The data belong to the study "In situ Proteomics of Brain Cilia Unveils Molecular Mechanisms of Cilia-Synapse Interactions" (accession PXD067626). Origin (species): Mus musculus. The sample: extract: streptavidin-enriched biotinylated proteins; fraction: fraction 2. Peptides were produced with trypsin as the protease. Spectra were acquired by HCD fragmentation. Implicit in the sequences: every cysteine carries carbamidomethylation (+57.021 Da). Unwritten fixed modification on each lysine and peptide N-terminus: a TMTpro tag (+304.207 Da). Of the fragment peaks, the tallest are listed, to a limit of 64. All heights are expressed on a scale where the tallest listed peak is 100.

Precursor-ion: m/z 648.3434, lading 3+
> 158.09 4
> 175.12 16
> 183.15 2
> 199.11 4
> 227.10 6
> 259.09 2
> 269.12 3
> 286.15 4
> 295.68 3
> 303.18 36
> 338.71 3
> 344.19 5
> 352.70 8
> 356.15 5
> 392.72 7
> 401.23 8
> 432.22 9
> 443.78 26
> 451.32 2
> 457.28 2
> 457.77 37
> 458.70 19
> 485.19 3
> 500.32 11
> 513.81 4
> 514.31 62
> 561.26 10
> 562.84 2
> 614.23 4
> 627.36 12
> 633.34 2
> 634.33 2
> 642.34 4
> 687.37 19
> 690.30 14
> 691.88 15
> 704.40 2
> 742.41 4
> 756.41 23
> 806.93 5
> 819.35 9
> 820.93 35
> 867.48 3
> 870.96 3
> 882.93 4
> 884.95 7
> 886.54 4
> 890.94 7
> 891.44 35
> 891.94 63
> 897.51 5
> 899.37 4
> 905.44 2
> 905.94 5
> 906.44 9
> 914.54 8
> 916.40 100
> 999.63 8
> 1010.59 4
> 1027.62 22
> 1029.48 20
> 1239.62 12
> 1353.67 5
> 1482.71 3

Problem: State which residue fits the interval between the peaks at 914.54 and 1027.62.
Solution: A difference of 113.08 is observed; it matches leucine or isoleucine (L/I), residue mass 113.08.

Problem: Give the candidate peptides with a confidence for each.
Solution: RENPLLPEEEEQR
Confidence: 99%
Next best: nothing close

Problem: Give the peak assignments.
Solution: y_7 at 916.40, b_6 2+ at 514.31, b_5 2+ at 457.77, y_2 at 303.18, b_11 2+ at 820.93, b_10 2+ at 756.41, b_6 at 1027.62, y_8 at 1029.48, y_7 2+ at 458.70, b_3-NH3 at 687.37, y_1 at 175.12, b_9 2+ at 691.88, y_5 at 690.30, b_8 2+ at 627.36, y_10 at 1239.62, y_4 at 561.26, y_6 at 819.35, y_3 at 432.22, b_5 at 914.54, a_6 at 999.63, b_3 2+ at 352.70, b_4 2+ at 401.23, b_4-NH3 2+ at 392.72, b_12 2+ at 884.95, internal-PE at 227.10, y_11 at 1353.67, b_3-NH3 2+ at 344.19, b_5-NH3 at 897.51, internal-PEE at 356.15, precursor-H2O 3+ at 642.34, internal-PE-CO at 199.11, y_2-NH3 at 286.15, internal-PEEEE at 614.23, y_1-NH3 at 158.09, a_5 at 886.54, b_6-NH3 at 1010.59, y_7-NH3 at 899.37, y_12 at 1482.71, internal-PEEE at 485.19, b_2 2+ at 295.68, b_7 2+ at 562.84, internal-EE at 259.09, b_3 at 704.40

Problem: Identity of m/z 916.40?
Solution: The ion at m/z 916.40 is y_7, corresponding to the last 7 residues (PEEEEQR), charge 1+.